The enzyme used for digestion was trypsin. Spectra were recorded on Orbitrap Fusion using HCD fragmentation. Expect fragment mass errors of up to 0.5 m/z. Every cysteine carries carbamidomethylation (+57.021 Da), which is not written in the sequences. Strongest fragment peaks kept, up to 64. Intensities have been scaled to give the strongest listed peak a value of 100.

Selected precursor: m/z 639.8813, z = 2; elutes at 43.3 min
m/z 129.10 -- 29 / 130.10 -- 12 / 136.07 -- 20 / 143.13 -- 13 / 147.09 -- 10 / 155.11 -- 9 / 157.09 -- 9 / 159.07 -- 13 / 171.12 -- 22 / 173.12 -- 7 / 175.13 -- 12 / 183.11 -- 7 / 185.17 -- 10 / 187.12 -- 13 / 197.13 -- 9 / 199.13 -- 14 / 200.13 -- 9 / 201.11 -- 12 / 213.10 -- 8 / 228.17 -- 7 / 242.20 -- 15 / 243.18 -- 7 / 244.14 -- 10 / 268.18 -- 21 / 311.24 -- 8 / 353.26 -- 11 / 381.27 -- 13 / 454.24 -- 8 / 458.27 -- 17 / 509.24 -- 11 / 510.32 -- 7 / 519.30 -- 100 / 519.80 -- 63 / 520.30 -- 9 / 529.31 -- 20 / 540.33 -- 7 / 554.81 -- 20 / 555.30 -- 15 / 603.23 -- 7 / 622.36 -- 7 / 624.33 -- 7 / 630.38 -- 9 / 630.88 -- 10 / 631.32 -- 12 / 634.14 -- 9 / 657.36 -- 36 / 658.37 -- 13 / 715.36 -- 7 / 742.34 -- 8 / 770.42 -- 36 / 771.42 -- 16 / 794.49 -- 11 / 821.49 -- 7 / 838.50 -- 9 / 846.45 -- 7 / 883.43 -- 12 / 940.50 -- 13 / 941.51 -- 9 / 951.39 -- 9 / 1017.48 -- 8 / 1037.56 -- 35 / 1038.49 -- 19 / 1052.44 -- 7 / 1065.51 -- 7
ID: GLAPGLIQAPVSR
Match probability: 99%
Other candidates: nothing close
PTMs: none; Theoretical neutral mass: 1277.7456 Da; Precursor error: +1.9 ppm; Explained intensity: 51%; Bonds covered: 10 of 12; Order taken from the database: G1-L2, P10-V11
Annotated peaks: y1 +R (175.13), y4 +PVS (458.27), y5 +A (529.31), y6 +Q (657.36), y7 +I (770.42), y8 +L (883.43), y9 +G (940.50), y10 +P (1037.56), y10++ (519.30), y11++ +A (554.81), b2 +GL (171.12), b3 +A (242.20), b6 +PGL (509.24), b7 +I (622.36), b9 +QA (821.49), b11 +PV (1017.48), y1-H2O (157.09), y2-H2O (244.14), a2 (143.13), a4 (311.24), precursor-H2O++ (630.88), y6 iso1 (658.37), y7 iso1 (771.42), y9 iso1 (941.51), y10 iso1 (1038.49)